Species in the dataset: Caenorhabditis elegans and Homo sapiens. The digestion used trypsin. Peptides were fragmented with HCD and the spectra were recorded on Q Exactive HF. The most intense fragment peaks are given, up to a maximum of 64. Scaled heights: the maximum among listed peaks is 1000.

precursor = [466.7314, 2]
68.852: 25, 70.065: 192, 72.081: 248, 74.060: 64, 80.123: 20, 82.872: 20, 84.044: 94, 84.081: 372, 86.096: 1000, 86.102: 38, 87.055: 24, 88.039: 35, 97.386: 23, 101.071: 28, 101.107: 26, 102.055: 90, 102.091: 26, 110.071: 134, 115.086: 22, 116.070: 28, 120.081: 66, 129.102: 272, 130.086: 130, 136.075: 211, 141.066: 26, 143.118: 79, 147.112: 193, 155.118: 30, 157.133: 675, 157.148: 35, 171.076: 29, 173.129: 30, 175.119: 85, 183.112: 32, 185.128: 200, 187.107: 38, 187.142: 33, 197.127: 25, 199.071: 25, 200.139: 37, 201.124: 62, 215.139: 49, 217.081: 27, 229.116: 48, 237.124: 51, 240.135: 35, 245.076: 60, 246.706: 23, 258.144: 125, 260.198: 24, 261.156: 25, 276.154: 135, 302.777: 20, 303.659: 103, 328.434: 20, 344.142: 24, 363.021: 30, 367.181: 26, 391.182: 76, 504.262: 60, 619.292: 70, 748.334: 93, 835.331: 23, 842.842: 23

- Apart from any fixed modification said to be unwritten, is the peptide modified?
  No, none.

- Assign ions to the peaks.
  [(86.096, "L/I immonium"), (157.133, "a2"), (84.081, "K-NH3 immonium"), (129.102, "y1-H2O"), (185.128, "b2"), (147.112, "y1"), (276.154, "y2"), (130.086, "y1-NH3"), (258.144, "y2-H2O"), (84.044, "E-H2O immonium"), (748.334, "y6"), (102.055, "E immonium"), (391.182, "y3"), (619.292, "y5"), (201.124, "internal DI-CO"), (245.076, "internal ED"), (504.262, "y4"), (229.116, "internal DI"), (88.039, "D immonium"), (217.081, "internal ED-CO"), (101.107, "K immonium"), (344.142, "internal DID")]

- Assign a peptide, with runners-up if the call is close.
  ALEDIDEK 99%